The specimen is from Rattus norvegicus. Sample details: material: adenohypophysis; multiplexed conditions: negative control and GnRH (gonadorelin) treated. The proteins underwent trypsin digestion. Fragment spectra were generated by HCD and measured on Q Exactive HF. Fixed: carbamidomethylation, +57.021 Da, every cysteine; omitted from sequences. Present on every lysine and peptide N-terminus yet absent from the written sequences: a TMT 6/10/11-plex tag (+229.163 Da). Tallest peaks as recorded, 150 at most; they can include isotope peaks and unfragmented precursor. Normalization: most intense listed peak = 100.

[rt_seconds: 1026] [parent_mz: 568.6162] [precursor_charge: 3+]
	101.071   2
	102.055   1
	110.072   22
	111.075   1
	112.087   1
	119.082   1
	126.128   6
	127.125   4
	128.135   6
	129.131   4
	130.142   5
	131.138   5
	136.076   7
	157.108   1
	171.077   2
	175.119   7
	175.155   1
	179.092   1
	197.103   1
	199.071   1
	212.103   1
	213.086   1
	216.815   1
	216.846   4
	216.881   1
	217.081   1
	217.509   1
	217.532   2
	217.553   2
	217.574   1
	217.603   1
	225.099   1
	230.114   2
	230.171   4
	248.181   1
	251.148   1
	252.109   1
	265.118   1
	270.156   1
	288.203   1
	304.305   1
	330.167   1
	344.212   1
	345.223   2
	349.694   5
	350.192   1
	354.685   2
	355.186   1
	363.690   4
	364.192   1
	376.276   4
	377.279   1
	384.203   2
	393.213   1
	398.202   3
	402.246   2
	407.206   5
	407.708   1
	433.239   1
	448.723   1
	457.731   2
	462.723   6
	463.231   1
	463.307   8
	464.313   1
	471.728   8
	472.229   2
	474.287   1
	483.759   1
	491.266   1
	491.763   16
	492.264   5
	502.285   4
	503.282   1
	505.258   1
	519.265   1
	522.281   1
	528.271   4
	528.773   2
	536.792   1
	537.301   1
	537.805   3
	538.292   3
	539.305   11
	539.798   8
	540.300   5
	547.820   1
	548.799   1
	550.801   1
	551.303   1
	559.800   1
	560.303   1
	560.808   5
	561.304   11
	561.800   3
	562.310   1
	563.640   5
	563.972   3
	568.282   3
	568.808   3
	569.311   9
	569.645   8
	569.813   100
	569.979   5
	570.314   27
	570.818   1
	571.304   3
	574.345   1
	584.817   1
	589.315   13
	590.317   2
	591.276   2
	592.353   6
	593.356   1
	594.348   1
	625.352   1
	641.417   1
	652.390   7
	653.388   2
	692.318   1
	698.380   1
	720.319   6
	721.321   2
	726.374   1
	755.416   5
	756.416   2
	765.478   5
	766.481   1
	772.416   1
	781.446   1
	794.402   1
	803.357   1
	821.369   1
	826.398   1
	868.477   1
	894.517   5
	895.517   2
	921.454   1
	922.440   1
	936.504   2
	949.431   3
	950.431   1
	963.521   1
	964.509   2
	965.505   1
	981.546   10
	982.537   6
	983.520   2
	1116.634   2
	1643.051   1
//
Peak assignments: 376.28 = y1 +K, 463.31 = y2 +S, 592.35 = y3 +E, 755.42 = y4 +Y, 344.21 = b1 +N, 591.28 = b3 +CS, 720.32 = b4 +E, 821.37 = b5 +T, 949.43 = b6 +Q, 574.35 = y3-H2O, 433.24 = y5-H2O²⁺, 483.76 = y6-H2O²⁺, 803.36 = b5-H2O, 101.07 = Imm-Q, 102.06 = Imm-E, 136.08 = Imm-Y, 230.17 = whole tag, 126.13 = reporter ion, 127.13 = reporter ion, 128.14 = reporter ion, 129.13 = reporter ion, 130.14 = reporter ion, 131.14 = reporter ion, 377.28 = y1 isotope, 464.31 = y2 isotope, 593.36 = y3 isotope, 721.32 = b4 isotope, 756.42 = y4 isotope, 950.43 = b6 isotope
Assignment: NCSETQYESK
Confidence: 0.90
Competing matches: none in contention
Modified residues: only the fixed ones
Monoisotopic mass: 1702.8238 Da
Precursor error: +1.7 ppm
Backbone bonds with an ion: 8 of 9
Source protein: 14-3-3 protein gamma (Ywhag, P61983)
Position in protein: 111-120
Organism: Rattus norvegicus
Neutral mass: 1702.827 Da